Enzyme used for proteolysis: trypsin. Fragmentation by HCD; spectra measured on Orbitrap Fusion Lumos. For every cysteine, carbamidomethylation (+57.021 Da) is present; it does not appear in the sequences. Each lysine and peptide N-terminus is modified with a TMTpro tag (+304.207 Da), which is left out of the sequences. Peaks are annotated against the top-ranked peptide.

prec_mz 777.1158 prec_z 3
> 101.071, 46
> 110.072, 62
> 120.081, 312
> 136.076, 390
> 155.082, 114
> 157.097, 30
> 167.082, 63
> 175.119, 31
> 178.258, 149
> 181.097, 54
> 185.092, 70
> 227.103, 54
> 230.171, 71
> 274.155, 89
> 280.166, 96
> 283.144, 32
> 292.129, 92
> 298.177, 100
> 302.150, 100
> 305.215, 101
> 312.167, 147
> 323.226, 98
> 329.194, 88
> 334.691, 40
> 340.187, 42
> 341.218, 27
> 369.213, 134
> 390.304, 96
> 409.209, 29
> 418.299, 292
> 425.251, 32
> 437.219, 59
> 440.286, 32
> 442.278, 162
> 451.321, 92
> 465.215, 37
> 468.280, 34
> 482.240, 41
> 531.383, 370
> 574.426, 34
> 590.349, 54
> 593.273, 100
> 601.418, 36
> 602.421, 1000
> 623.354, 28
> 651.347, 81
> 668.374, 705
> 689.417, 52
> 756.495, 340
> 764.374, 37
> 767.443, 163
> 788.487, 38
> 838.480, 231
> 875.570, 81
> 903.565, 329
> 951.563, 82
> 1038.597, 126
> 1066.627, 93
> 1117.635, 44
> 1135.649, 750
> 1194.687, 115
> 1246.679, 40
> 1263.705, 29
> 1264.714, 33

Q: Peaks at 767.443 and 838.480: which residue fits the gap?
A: That is a gap of 71.037, so it matches alanine (A) (residue mass 71.037).

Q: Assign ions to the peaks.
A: 329.194: y3 +PRG, 442.278: y4 +L, 668.374: y6 +PE, 334.691: y6^2, 767.443: y7 +V, 838.480: y8 +A, 951.563: y9 +L, 1038.597: y10 +S, 1135.649: y11 +P, 1263.705: y12 +Q, 418.299: b1 +L, 531.383: b2 +L, 602.421: b3 +A, 756.495: b5 +PG, 903.565: b6 +F, 1066.627: b7 +Y, 1194.687: b8 +Q, 312.167: y3-NH3, 425.251: y4-NH3, 651.347: y6-NH3, 1117.635: y11-H2O, 1246.679: y12-NH3, 623.354: y12-H2O^2, 390.304: a1, 574.426: a3, 875.570: a6, 155.082: int. PG, 157.097: int. PS-CO, 167.082: int. PS-H2O, 185.092: int. PS, 227.103: int. PE, 280.166: int. PSL-H2O, 292.129: int. YQ, 298.177: int. PSL, 302.150: int. PGF, 340.187: int. PEL, 369.213: int. PSLA, 465.215: int. PGFY, 468.280: int. PSLAV, 593.273: int. PGFYQ, 101.071: imm(Q), 120.081: imm(F), 136.076: imm(Y), 305.215: intact tag, 1264.714: y12 13C

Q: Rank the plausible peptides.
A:
* LLAPGFYQPSLAVPELPRG	very high

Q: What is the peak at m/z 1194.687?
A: Assignment for m/z 1194.687: b8, i.e. the first 8 residues (LLAPGFYQ), charge 1+.

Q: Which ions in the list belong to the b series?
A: b1, b2, b3, b5, b6, b7 and b8.

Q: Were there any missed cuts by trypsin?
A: The missed-cleavage count is 1, with no cut after R18.

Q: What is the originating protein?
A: Mitochondrial coenzyme A diphosphatase NUDT8 (Nudt8, Q9CR24), residues 192 to 210.